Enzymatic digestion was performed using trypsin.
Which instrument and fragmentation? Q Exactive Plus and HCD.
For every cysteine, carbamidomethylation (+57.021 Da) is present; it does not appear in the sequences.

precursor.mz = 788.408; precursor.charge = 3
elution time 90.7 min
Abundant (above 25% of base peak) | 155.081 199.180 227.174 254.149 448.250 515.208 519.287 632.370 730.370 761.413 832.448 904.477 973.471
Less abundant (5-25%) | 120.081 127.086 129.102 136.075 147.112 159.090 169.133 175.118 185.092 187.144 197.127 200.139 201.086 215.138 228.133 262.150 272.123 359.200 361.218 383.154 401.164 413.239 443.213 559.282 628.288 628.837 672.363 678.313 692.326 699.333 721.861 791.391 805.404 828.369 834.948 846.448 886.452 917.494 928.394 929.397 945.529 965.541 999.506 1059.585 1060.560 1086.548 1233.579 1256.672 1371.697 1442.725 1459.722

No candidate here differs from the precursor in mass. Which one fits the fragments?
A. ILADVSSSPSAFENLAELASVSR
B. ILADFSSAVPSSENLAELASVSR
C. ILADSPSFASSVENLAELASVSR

Choice B (ILADFSSAVPSSENLAELASVSR).

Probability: 99%
Ion assignments: 832.448 y8; 761.413 y7; 519.287 y5; 730.370 y14++; 632.370 y6; 448.250 y4; 515.208 internal PSSEN; 904.477 b9; 227.174 b2; 199.180 a2; 1459.722 y14; 628.288 internal PSSENL; 175.118 y1; 262.150 y2; 721.861 y14-NH3++; 120.081 immonium F; 945.529 y9; 185.092 internal PS; 272.123 internal PSS; 1059.585 y10; 805.404 b8; 361.218 y3; 413.239 b4; 228.133 internal NL; 200.139 internal NL-CO; 201.086 internal AE; 169.133 internal VP-CO; 401.164 internal PSSE; 197.127 internal VP